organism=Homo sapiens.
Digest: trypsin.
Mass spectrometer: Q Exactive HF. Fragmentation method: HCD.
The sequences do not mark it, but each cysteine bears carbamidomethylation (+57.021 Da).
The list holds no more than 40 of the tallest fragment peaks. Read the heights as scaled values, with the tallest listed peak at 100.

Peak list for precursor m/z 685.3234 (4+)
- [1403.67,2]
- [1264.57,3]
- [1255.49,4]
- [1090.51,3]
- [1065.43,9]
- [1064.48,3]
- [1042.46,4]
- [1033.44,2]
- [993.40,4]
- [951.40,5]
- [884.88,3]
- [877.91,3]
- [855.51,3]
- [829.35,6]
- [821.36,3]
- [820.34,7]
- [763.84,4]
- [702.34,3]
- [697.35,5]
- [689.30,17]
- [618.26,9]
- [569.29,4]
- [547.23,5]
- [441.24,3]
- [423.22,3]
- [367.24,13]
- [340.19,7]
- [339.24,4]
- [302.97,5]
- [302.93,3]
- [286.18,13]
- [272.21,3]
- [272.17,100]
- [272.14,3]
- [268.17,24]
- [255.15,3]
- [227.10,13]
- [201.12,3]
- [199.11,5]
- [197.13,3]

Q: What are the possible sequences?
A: ALTVPELTQQMFDAKNMMAACDPR, near certain

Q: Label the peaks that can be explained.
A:
ion	m/z
y2	272.17
b3-H2O	268.17
y6	689.30
b4-H2O	367.24
b3	286.18
PE internal	227.10
y9	1065.43
y5	618.26
PEL internal	340.19
y7	820.34
y14++	829.35
y8	951.40
PELTQQ internal	697.35
y4	547.23
PE-CO internal	199.11
PELTQ internal	569.29
y13++	763.84
y2-NH3	255.15
y18++	1064.48
y15-NH3++	884.88
PELT internal	441.24
TV internal	201.12
VP internal	197.13
y11	1264.57

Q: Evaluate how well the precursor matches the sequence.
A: theoretical_mz=685.3247; error=-1.9 ppm.